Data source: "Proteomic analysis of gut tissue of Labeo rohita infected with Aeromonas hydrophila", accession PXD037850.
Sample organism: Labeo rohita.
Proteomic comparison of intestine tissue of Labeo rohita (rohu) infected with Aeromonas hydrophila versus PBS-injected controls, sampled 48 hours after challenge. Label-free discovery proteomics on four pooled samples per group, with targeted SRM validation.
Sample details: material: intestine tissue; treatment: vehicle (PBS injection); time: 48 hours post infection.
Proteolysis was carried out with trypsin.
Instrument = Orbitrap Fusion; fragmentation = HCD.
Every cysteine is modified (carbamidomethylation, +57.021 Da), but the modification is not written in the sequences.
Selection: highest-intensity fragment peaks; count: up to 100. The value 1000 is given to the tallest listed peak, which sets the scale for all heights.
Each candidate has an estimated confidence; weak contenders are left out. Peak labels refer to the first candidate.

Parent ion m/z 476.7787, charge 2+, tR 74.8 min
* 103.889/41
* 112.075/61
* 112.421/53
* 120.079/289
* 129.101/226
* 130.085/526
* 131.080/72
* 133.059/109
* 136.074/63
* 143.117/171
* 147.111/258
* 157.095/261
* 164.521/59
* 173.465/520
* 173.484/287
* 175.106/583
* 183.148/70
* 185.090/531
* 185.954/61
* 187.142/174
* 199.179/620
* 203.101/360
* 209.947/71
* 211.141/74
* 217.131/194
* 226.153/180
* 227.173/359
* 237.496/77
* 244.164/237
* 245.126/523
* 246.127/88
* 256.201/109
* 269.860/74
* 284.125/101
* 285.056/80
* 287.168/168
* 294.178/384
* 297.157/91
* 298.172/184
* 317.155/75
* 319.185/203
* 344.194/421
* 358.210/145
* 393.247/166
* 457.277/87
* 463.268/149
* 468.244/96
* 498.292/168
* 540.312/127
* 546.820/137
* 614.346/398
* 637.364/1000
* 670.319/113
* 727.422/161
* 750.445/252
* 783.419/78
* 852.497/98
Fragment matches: 147.111 [y1 +K]; 294.178 [y2 +F]; 393.247 [y3 +V]; 540.312 [y4 +F]; 637.364 [y5 +P]; 319.185 [y5(2+)]; 750.445 [y6 +L]; 203.101 [b2 +TT]; 129.101 [y1-H2O]; 130.085 [y1-NH3]; 185.090 [b2-H2O]; 298.172 [b3-H2O]; 175.106 [a2]; 344.194 [internal-PFV]; 358.210 [internal-LPF]; 457.277 [internal-LPFV]; 120.079 [immonium F]
Sequence: TTLPFVFK (0.99)
Calculated monoisotopic mass: 951.5430 Da
Backbone bonds with an ion: 6 of 7
Observed mass: 951.543 Da
Order not fixed by the main ion series: none